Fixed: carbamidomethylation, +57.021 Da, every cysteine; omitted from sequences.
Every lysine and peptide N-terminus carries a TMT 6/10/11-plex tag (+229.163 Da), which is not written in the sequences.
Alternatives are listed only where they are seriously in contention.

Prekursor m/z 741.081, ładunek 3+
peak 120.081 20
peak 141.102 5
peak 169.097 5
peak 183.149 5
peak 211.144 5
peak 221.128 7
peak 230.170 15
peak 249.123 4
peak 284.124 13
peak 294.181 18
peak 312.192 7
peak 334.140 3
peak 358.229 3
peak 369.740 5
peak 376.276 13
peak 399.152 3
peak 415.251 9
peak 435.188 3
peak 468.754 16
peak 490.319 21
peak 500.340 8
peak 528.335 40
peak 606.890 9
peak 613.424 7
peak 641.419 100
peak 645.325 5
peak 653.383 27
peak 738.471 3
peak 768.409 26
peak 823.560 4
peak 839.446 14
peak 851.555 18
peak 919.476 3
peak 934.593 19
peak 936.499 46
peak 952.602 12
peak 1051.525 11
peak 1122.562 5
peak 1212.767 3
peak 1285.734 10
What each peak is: 376.276 = y1, 490.319 = y2, 653.383 = y3, 768.409 = y4, 839.446 = y5, 936.499 = y6, 468.754 = y6++, 1051.525 = y7, 1122.562 = y8, 358.229 = b1, 415.251 = b2, 528.335 = b3, 641.419 = b4, 738.471 = b5, 851.555 = b6, 952.602 = b7, 1285.734 = b10, 919.476 = y6-NH3, 934.593 = b7-H2O, 500.340 = a3, 613.424 = a4, 823.560 = a6, 141.102 = internal PA-CO, 169.097 = internal PA, 183.149 = internal LP-CO, 211.144 = internal LP, 221.128 = internal TF-CO, 249.123 = internal TF, 284.124 = internal ADP, 294.181 = internal PLT-H2O, 312.192 = internal PLT, 334.140 = internal FAD, 399.152 = internal DPAD, 435.188 = internal TFAD, 645.325 = internal PLTFAD, 120.081 = Imm-F, 230.170 = whole tag
Suggested sequence: QGLLPLTFADPADYNK
Confidence: near certain
Could also be: nothing close
Modified residues: only the fixed ones | Molecular formula: C97[13C]8H163N21[15N]2O29 | Matched intensity: 97% | Backbone bonds with an ion: 15 of 15 | Observed mass: 2220.221 Da | Stretches of unproven order: none

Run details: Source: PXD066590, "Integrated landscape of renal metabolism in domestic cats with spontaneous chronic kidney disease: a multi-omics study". Material from Felis catus was analysed. Conditions of this sample: material: kidney medulla. Digestion of the proteins employed trypsin. MS used: Orbitrap Fusion Lumos.